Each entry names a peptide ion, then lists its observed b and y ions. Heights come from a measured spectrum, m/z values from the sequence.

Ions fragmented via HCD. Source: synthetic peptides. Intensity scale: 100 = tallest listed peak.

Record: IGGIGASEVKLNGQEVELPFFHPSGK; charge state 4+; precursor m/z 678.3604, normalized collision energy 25
147.11 / 2.2 <y1> | 171.11 / 36.7 <b2> | 204.13 / 2.6 <y2> | 228.13 / 56.7 <b3>
263.14 / 2.2 <y5++> | 291.17 / 2.7 <y3> | 336.68 / 2.0 <y6++> | 341.22 / 33.8 <b4>
388.22 / 32.9 <y4> | 398.24 / 5.5 <b5> | 458.74 / 97.9 <y8++> | 469.28 / 9.9 <b6>
515.28 / 26.5 <y9++> | 525.28 / 12.1 <y5> | 556.31 / 2.0 <b7> | 570.32 / 2.0 <b12++>
579.80 / 7.9 <y10++> | 600.31 / 1.5 <y16+++> | 629.33 / 11.6 <y11++> | 643.01 / 3.5 <y17+++>
672.35 / 18.8 <y6> | 676.03 / 9.4 <y18+++> | 685.35 / 5.8 <b8> | 693.86 / 6.9 <y12++>
719.04 / 4.2 <y19+++> | 727.39 / 22.7 <b15++> | 748.05 / 23.4 <y20+++> | 757.89 / 1.2 <y13++>
771.73 / 14.6 <y21+++> | 775.07 / 2.4 <b22+++> | 776.92 / 11.0 <b16++> | 784.42 / 5.3 <b9>
786.40 / 7.2 <y14++> | 790.74 / 91.1 <y22+++> | 819.41 / 11.1 <y7> | 828.44 / 7.6 <y23+++>
841.44 / 30.5 <b17++> | 843.42 / 4.1 <y15++> | 847.44 / 27.2 <y24+++> | 866.45 / 62.2 <y25+++>
897.98 / 5.7 <b18++> | 899.96 / 3.1 <y16++> | 912.51 / 3.2 <b10> | 916.47 / 100.0 <y8>
964.01 / 3.1 <y17++> | 1013.54 / 2.4 <y18++> | 1029.55 / 12.3 <y9> | 1078.06 / 1.8 <y19++>
1121.58 / 3.8 <y20++> | 1139.64 / 1.4 <b12> | 1158.59 / 14.0 <y10> | 1185.61 / 3.7 <y22++>
1257.66 / 3.5 <y11>

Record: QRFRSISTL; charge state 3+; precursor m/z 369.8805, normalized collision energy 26
132.10 / 62.6 <y1> | 233.15 / 5.9 <y2> | 285.17 / 1.3 <b2> | 294.67 / 2.7 <b4++>
320.18 / 1.5 <y3> | 338.19 / 11.1 <b5++> | 394.73 / 16.9 <b6++> | 412.24 / 0.8 <y7++>
432.24 / 1.7 <b3> | 438.25 / 49.8 <b7++> | 488.77 / 100.0 <b8++>

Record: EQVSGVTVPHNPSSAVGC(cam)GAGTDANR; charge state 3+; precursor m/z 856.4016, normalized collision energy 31
175.12 / 18.2 <y1> | 258.11 / 81.7 <b2> | 289.16 / 4.7 <y2> | 357.18 / 20.1 <b3>
360.20 / 31.7 <y3> | 444.21 / 13.0 <b4> | 461.20 / 5.9 <y9++> | 475.23 / 8.1 <y4>
576.27 / 9.4 <y5> | 633.30 / 28.4 <y6> | 704.33 / 17.6 <y7> | 710.32 / 8.0 <y15++>
761.35 / 39.0 <y8> | 835.87 / 15.4 <y17++> | 884.40 / 100.0 <y18++> | 921.38 / 18.0 <y9>
932.44 / 7.9 <b19++> | 933.93 / 9.5 <y19++> | 978.41 / 64.1 <y10> | 984.45 / 15.9 <y20++>
1062.50 / 20.1 <y22++> | 1106.01 / 28.3 <y23++> | 1148.51 / 11.3 <y12> | 1155.55 / 21.9 <y24++>
1419.63 / 47.7 <y15> | 1533.67 / 15.4 <y16> | 1767.78 / 15.8 <y18>

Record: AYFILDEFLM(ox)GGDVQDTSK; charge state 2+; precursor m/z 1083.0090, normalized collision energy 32
147.11 / 5.4 <y1> | 234.14 / 11.8 <y2> | 235.11 / 69.1 <b2> | 335.19 / 14.5 <y3>
382.18 / 100.0 <b3> | 450.22 / 24.5 <y4> | 495.26 / 24.7 <b4> | 578.28 / 26.1 <y5>
608.34 / 6.0 <b5> | 677.35 / 26.1 <y6> | 792.37 / 6.5 <y7> | 849.39 / 12.3 <y8>
852.41 / 5.2 <b7> | 906.42 / 51.1 <y9> | 999.48 / 5.4 <b8> | 1053.45 / 25.3 <y10>
1166.54 / 17.5 <y11> | 1313.60 / 12.4 <y12> | 1442.65 / 4.1 <y13> | 1557.67 / 6.9 <y14>
1670.76 / 8.9 <y15>

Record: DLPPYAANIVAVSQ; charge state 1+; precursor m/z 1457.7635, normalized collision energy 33
147.08 / 6.8 <y1> | 229.12 / 13.8 <b2> | 234.11 / 19.5 <y2> | 326.17 / 15.4 <b3>
423.22 / 9.6 <b4> | 586.29 / 28.1 <b5> | 657.32 / 51.0 <b6> | 728.36 / 53.8 <b7>
842.40 / 100.0 <b8> | 955.49 / 85.1 <b9> | 1054.56 / 32.3 <b10> | 1125.59 / 23.6 <b11>
1224.66 / 9.6 <b12> | 1229.65 / 45.2 <y12>

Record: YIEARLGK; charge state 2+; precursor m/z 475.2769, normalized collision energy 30
147.11 / 1.8 <y1> | 204.13 / 2.1 <y2> | 272.68 / 0.3 <y5++> | 277.15 / 13.8 <b2>
317.17 / 0.2 <b5++> | 317.22 / 1.2 <y3> | 337.20 / 2.3 <y6++> | 373.71 / 0.1 <b6++>
393.75 / 10.8 <y7++> | 402.22 / 0.1 <b7++> | 406.20 / 1.4 <b3> | 473.32 / 2.4 <y4>
477.23 / 0.1 <b4> | 544.36 / 18.9 <y5> | 633.34 / 1.5 <b5> | 673.40 / 100.0 <y6>
746.42 / 0.7 <b6> | 786.48 / 15.3 <y7> | 803.44 / 1.8 <b7>

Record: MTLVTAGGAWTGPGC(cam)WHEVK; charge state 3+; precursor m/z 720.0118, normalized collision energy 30
147.11 / 20.3 <y1> | 233.10 / 51.6 <b2> | 246.18 / 21.2 <y2> | 346.18 / 39.4 <b3>
375.22 / 10.7 <y3> | 445.25 / 9.6 <b4> | 506.74 / 13.5 <y8++> | 512.28 / 25.0 <y4>
535.25 / 18.7 <y9++> | 546.30 / 5.0 <b5> | 585.77 / 16.4 <y10++> | 678.81 / 18.3 <y11++>
698.36 / 15.2 <y5> | 714.33 / 6.9 <y12++> | 742.84 / 10.3 <y13++> | 771.35 / 34.9 <y14++>
802.41 / 3.2 <b9> | 806.87 / 26.8 <y15++> | 857.39 / 66.7 <y16++> | 858.39 / 20.0 <y6>
906.93 / 27.1 <y17++> | 915.41 / 9.3 <y7> | 963.47 / 15.0 <y18++> | 1012.47 / 54.3 <y8>
1013.99 / 3.4 <y19++> | 1069.49 / 100.0 <y9> | 1170.54 / 71.6 <y10> | 1356.62 / 23.6 <y11>
1427.65 / 6.0 <y12> | 1484.67 / 2.7 <y13> | 1541.70 / 8.0 <y14>

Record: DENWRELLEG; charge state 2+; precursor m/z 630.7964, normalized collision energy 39
205.08 / 16.9 <y2> | 245.08 / 52.6 <b2> | 318.17 / 7.2 <y3> | 351.15 / 3.5 <b5++>
359.12 / 19.8 <b3> | 415.68 / 5.9 <b6++> | 545.20 / 5.8 <b4> | 701.30 / 28.3 <b5>
716.39 / 24.7 <y6> | 830.34 / 100.0 <b6> | 902.47 / 20.3 <y7> | 943.43 / 97.1 <b7>
1016.52 / 29.4 <y8> | 1056.51 / 44.9 <b8>

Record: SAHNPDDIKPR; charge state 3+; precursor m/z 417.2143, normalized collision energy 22
159.08 / 7.1 <b2> | 175.12 / 1.2 <y1> | 200.64 / 3.1 <y3++> | 257.18 / 100.0 <y4++>
272.17 / 32.7 <y2> | 296.14 / 12.9 <b3> | 311.63 / 4.3 <b6++> | 314.69 / 19.7 <y5++>
369.15 / 5.1 <b7++> | 372.21 / 1.2 <y6++> | 400.27 / 18.4 <y3> | 410.18 / 20.5 <b4>
420.73 / 27.5 <y7++> | 425.69 / 1.1 <b8++> | 477.75 / 38.2 <y8++> | 513.35 / 4.3 <y4>
546.28 / 36.4 <y9++> | 581.80 / 1.0 <y10++> | 622.26 / 6.8 <b6> | 628.38 / 4.8 <y5>
737.28 / 37.8 <b7> | 743.40 / 0.9 <y6> | 840.46 / 3.8 <y7> | 850.37 / 4.9 <b8>
954.50 / 0.6 <y8>

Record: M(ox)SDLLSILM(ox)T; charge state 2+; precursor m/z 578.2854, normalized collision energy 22
120.07 / 19.9 <y1> | 235.07 / 11.3 <b2> | 267.10 / 100.0 <y2> | 350.10 / 19.8 <b3>
380.18 / 70.5 <y3> | 463.19 / 33.3 <b4> | 493.27 / 25.4 <y4> | 576.27 / 64.7 <b5>
580.30 / 34.6 <y5> | 663.30 / 24.4 <b6> | 693.39 / 12.6 <y6> | 776.39 / 44.4 <b7>
889.47 / 65.2 <b8> | 1036.51 / 10.9 <b9>